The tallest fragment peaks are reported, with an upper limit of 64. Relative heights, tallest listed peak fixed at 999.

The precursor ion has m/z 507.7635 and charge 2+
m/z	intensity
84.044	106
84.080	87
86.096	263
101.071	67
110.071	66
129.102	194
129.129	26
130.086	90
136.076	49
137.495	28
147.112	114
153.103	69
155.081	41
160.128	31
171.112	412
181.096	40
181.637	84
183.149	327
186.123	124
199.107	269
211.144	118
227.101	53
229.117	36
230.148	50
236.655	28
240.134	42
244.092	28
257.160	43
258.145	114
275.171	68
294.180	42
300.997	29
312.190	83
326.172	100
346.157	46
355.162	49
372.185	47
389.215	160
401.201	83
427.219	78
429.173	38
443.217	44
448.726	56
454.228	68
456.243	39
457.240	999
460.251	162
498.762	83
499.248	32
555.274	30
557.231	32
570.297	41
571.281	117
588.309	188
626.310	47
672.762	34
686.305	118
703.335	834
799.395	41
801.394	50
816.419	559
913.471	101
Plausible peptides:
#1 TPLDQANQK (0.99)
Calculated mass: 1013.5142 Da | Precursor error: -1.7 ppm | Bond coverage: 8 of 8 | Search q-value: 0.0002 | Observed mass: 1013.512 Da | Stretches of unproven order: none
Fragment annotation:
* 84.04 = imm Q-NH3
* 84.08 = imm K-NH3
* 86.10 = imm L/I
* 101.07 = imm Q
* 129.10 = y1-H2O
* 130.09 = y1-NH3
* 147.11 = y1
* 171.11 = a2
* 181.10 = b2-H2O
* 183.15 = internal-PL-CO
* 199.11 = b2
* 211.14 = internal-PL
* 229.12 = internal-LD
* 244.09 = internal-DQ
* 257.16 = y2-H2O
* 258.15 = y2-NH3
* 275.17 = y2
* 294.18 = b3-H2O
* 312.19 = b3
* 326.17 = internal-PLD
* 372.19 = y3-NH3
* 389.22 = y3
* 427.22 = b4
* 429.17 = internal-DQAN
* 448.73 = y8-NH3^2
* 454.23 = internal-PLDQ
* 457.24 = y8^2
* 460.25 = y4
* 498.76 = prec-H2O^2
* 499.25 = prec-NH3^2
* 555.27 = b5
* 571.28 = y5-NH3
* 588.31 = y5
* 626.31 = b6
* 686.31 = y6-NH3
* 703.34 = y6
* 799.40 = y7-NH3
* 816.42 = y7
* 913.47 = y8

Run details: The specimen is from Arabidopsis thaliana. The sample: genotype: DCS3 overexpression (HA tag); treatment: immunoprecipitation bait DCS3 (HA tag). Enzyme: trypsin. The fragmentation method was HCD, and the measurements were made on Orbitrap Fusion.